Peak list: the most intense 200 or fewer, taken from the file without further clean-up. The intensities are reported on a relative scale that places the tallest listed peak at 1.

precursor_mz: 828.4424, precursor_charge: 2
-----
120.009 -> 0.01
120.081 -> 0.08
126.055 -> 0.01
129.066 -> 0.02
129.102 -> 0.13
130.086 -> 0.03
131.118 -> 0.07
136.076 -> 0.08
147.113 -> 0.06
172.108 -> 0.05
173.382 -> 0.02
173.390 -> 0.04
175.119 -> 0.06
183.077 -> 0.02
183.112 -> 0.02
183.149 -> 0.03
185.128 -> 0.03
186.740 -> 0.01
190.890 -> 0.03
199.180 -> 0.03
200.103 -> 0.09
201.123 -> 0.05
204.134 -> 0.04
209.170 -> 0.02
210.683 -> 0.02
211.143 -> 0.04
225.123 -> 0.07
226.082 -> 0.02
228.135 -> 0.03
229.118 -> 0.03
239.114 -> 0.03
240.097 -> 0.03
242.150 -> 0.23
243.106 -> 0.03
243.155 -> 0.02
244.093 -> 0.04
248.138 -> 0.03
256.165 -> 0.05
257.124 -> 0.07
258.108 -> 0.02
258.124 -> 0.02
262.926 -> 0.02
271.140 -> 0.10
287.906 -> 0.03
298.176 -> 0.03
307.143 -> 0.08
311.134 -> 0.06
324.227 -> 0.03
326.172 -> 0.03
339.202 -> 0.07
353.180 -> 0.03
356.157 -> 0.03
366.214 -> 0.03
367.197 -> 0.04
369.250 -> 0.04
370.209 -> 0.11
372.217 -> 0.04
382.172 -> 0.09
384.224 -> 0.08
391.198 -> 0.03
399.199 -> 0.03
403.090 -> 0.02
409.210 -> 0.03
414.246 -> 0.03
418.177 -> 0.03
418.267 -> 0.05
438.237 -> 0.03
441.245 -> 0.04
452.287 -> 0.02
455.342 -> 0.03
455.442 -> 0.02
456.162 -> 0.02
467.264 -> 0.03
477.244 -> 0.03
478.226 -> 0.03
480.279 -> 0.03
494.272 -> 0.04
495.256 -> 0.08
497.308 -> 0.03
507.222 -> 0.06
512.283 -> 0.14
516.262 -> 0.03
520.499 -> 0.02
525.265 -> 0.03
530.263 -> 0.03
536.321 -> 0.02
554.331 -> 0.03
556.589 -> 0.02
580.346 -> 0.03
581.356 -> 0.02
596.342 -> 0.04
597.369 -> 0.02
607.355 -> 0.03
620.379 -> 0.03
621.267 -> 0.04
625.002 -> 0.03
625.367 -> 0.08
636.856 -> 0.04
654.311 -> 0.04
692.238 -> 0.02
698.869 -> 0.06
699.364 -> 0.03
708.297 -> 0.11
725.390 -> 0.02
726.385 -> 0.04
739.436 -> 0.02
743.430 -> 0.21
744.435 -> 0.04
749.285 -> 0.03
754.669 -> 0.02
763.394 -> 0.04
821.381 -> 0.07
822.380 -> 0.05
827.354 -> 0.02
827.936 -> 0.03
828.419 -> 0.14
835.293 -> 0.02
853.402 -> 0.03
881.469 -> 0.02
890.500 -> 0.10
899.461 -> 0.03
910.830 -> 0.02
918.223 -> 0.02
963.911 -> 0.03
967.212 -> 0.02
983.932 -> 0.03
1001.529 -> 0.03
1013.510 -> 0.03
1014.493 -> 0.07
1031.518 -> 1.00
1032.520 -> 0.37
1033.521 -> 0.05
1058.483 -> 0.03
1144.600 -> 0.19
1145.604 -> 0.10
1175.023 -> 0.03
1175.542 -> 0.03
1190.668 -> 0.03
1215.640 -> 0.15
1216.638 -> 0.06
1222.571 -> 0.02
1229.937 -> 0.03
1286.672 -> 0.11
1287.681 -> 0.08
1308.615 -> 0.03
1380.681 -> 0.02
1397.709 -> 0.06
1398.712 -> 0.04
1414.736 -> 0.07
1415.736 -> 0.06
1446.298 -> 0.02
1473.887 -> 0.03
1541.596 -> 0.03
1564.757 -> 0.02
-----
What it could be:
1. LQQAALPLLSNAEC[+57.0215]K: confident
Explained intensity: 59%
Cleavages seen: 11 of 14
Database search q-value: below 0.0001
Measured neutral mass: 1654.870 Da
Order not shown by the fragments: L1-Q2, P7-L8, A12-E13
Annotated peaks: 147.113 y1, 307.143 y2, 507.222 y4, 621.267 y5, 708.297 y6, 821.381 y7, 1031.518 y9, 516.262 y9^2+, 1144.600 y10, 1215.640 y11, 1286.672 y12, 1414.736 y13, 242.150 b2, 370.209 b3, 441.245 b4, 512.283 b5, 625.367 b6, 129.102 y1-18, 130.086 y1-17, 418.177 y3-18, 1013.510 y9-18, 1014.493 y9-17, 1397.709 y13-17, 698.869 y13-18^2+, 763.394 y14-17^2+, 225.123 b2-17, 353.180 b3-17, 494.272 b5-18, 495.256 b5-17, 607.355 b6-18, 597.369 a6, 172.108 int(QA-28), 183.112 int(LS-18), 183.149 int(LP-28), 185.128 int(AL), 200.103 int(QA), 201.123 int(LS), 211.143 int(LP), 256.165 int(AAL), 257.124 int(QQ), 271.140 int(QAA), 324.227 int(LPL), 384.224 int(QAAL), 399.199 int(QQAA), 596.342 int(PLLSNA), 243.155 b2 13C, 699.364 y13-18^2+ 13C, 822.380 y7 13C, 1032.520 y9 13C, 1033.521 y9 13C2, 1145.604 y10 13C, 1216.638 y11 13C, 1287.681 y12 13C, 1398.712 y13-17 13C, 1415.736 y13 13C
Likely also present: EVKPLAQDVDENEQFPVETVAK [z=3] - 229.118 b2, 418.267 y4, 743.430 y7, 881.469 b8, 890.500 y8

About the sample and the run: Experimental condition: organism: human gut microbiota; material: fecal microbes (stool). Enzymatic digestion was performed using trypsin. MS instrument: Orbitrap Fusion | fragmentation: HCD.